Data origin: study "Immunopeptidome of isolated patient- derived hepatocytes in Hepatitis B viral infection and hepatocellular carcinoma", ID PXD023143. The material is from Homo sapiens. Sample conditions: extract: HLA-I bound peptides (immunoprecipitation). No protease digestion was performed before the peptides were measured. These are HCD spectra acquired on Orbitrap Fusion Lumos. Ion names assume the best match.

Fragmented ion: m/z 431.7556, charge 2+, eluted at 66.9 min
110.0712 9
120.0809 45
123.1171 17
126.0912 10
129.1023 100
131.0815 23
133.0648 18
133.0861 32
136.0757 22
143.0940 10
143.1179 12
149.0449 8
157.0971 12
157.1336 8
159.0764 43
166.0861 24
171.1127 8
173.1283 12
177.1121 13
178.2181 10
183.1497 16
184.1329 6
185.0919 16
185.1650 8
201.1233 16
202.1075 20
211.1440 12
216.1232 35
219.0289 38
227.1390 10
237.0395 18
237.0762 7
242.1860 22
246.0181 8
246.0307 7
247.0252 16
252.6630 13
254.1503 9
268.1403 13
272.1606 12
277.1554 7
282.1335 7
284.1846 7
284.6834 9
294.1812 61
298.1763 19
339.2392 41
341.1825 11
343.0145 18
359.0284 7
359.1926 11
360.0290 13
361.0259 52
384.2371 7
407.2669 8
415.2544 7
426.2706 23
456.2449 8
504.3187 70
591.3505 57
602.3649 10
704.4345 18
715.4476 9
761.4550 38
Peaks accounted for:
504.3187	y4
294.1812	y2
591.3505	y5
120.0809	imm. F
159.0764	b2
339.2392	int(PLK)
761.4550	y7
166.0861	y1
131.0815	a2
426.2706	int(SPLK)
298.1763	int(LSP)
704.4345	y6
252.6630	y4++
272.1606	b3
341.1825	b4-H2O
359.1926	b4
254.1503	b3-H2O
407.2669	y3
456.2449	b5
277.1554	y2-NH3
Putative peptide: TGLSPLKF
Estimated confidence: 0.99
Formula: C41H67N9O11; Precursor error: +0.7 ppm; Intensity explained: 43%; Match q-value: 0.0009; From protein: CDGSH iron-sulfur domain-containing protein 3, mitochondrial (CISD3, P0C7P0); Organism: Homo sapiens; Measured neutral mass: 861.497 Da; Residues whose order the peaks leave open: none